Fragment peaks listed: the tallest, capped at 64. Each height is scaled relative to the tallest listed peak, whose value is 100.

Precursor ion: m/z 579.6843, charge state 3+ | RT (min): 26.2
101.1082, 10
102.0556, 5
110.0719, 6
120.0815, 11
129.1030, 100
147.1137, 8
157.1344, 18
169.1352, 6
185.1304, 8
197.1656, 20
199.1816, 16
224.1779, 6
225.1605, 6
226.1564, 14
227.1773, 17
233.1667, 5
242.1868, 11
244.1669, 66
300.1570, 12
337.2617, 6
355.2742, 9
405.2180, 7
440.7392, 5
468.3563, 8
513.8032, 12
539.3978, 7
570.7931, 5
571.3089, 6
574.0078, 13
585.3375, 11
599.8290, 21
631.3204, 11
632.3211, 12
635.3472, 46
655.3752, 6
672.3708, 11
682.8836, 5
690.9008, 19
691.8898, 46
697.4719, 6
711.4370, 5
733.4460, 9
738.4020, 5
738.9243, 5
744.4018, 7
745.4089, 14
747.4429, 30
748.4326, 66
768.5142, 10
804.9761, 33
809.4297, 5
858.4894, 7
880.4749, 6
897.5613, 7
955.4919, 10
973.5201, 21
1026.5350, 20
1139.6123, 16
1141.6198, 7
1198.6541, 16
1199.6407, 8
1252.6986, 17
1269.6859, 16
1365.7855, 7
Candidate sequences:
- KLLLAGDEEALRALPK (99%)
Modified residues: none; Formula: C78H137N21O23; Calculated monoisotopic mass: 1736.0196 Da; Precursor error: +6.6 ppm; Intensity explained: 72%; Bonds covered: 14 of 15; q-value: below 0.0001
Explained peaks: {"y_1-H2O": 129.1030, "y_2": 244.1669, "y_14^2": 748.4326, "y_12^2": 635.3472, "y_13^2": 691.8898, "y_15^2": 804.9761, "b_14^2": 747.4429, "y_11^2": 599.8290, "b_13^2": 690.9008, "internal LA-CO": 157.1344, "internal LL": 227.1773, "y_12": 1269.6859, "internal LL-CO": 199.1816, "y_11": 1198.6541, "y_2-H2O": 226.1564, "parent-NH3^3": 574.0078, "y_9^2": 513.8032, "b_2": 242.1868, "a_1": 101.1082, "y_7": 768.5142, "b_3": 355.2742, "y_1": 147.1137, "internal LA": 185.1304, "b_4": 468.3563, "y_8": 897.5613, "y_10": 1141.6198, "b_5": 539.3978, "b_3-H2O^2": 169.1352, "b_2-H2O": 224.1779, "b_12^2": 655.3752, "b_3-H2O": 337.2617, "y_6": 697.4719, "b_2-NH3": 225.1605, "b_7": 711.4370, "b_14-NH3^2": 738.9243, "immonium E": 102.0556, "y_13-H2O^2": 682.8836}

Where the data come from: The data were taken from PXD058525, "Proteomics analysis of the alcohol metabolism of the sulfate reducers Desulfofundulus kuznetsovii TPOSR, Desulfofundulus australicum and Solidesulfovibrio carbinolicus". Cleavage enzyme: trypsin. Mass spectrometer Orbitrap Exploris 480, fragmentation HCD.